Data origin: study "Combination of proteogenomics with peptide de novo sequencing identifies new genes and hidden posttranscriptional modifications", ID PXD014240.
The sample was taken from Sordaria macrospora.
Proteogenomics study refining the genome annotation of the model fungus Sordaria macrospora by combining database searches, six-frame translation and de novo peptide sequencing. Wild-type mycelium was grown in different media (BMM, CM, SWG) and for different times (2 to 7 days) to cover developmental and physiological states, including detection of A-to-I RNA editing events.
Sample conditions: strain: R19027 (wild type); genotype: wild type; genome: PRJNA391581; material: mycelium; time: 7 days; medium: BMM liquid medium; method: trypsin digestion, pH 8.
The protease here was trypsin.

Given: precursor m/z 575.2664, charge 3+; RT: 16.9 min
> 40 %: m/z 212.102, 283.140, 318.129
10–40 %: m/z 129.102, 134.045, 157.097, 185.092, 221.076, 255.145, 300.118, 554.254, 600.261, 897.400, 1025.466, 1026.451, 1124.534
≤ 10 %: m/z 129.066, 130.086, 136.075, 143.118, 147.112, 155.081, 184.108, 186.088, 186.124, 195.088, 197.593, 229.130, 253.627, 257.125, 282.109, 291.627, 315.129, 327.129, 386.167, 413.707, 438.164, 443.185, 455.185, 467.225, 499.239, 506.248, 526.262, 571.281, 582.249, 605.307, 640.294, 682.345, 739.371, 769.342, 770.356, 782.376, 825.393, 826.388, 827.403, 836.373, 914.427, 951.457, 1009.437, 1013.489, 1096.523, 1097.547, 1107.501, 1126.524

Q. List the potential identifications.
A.
  AGQEGKPNDQVPGGAPSD | 99%

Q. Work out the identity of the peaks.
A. y1 (134.045), y2 (221.076), y3 (318.129), y7 (600.261), b2 (129.066), b3 (257.125), b4 (386.167), b5 (443.185), b6 (571.281), b8 (782.376), b9 (897.400), b10 (1025.466), b11 (1124.534), y3-H2O (300.118), y7-H2O (582.249), b6-NH3 (554.254), b11-NH3 (1107.501), a3 (229.130), int. PG (155.081), int. PS-CO (157.097), int. PN-CO (184.108), int. PS (185.092), int. GQ (186.088), int. GK (186.124), int. PN (212.102), int. PGGA (283.140), int. GQE (315.129), int. PND (327.129), int. PNDQ (455.185), int. PGGAPS (467.225)

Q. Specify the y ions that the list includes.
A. y1, y2, y3 and y7.

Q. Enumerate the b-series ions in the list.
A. b2, b3, b4, b5, b6, b8, b9, b10 and b11.

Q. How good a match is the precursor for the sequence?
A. Since the calculated m/z is 575.2676, the error works out to -2.0 ppm.